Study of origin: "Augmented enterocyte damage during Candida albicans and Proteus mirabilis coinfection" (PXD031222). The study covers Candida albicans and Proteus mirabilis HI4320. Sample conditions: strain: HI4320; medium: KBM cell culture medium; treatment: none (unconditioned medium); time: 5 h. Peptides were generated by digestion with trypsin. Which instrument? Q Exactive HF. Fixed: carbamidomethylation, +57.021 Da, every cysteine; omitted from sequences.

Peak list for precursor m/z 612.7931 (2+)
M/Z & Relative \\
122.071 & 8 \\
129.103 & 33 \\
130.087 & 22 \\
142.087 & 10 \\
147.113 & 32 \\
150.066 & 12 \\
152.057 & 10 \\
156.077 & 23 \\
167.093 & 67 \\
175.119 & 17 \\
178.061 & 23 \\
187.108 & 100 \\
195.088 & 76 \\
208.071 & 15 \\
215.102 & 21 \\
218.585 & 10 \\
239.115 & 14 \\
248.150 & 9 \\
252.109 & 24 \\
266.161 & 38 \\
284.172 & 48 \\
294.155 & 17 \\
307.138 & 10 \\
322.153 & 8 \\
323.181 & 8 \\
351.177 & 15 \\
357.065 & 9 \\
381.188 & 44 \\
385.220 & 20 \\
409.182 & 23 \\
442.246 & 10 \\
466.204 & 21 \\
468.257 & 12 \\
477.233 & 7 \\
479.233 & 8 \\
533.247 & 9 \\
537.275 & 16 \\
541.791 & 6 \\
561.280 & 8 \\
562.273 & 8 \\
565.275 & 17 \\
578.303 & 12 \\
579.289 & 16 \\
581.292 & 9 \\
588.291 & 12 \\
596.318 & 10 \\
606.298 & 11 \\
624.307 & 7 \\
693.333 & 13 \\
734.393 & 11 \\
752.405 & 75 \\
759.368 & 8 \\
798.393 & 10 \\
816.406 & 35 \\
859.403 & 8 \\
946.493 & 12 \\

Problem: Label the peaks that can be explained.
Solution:
| m/z | ion |
|---|---|
| 129.10 | y1-H2O |
| 130.09 | y1-NH3 |
| 147.11 | y1 |
| 187.11 | a2 |
| 215.10 | b2 |
| 252.11 | int(GHG) |
| 266.16 | y2-H2O |
| 284.17 | y2 |
| 294.16 | int(VGH) |
| 351.18 | int(VGHG) |
| 381.19 | a4 |
| 385.22 | y3 |
| 409.18 | b4 |
| 466.20 | b5 |
| 468.26 | y4-CH4SO |
| 477.23 | y8++ |
| 537.28 | a6 |
| 565.28 | b6 |
| 596.32 | y5-CH4SO |
| 693.33 | b7 |
| 752.41 | y7-CH4SO |
| 798.39 | y7-H2O |
| 816.41 | y7 |

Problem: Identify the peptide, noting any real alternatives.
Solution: DVGHGVQM(+15.99)THK
Confidence: firm
Close rivals: n/a

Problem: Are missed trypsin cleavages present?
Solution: Missed sites: 0.

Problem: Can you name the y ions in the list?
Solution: y1, y2, y3, y7 and y8.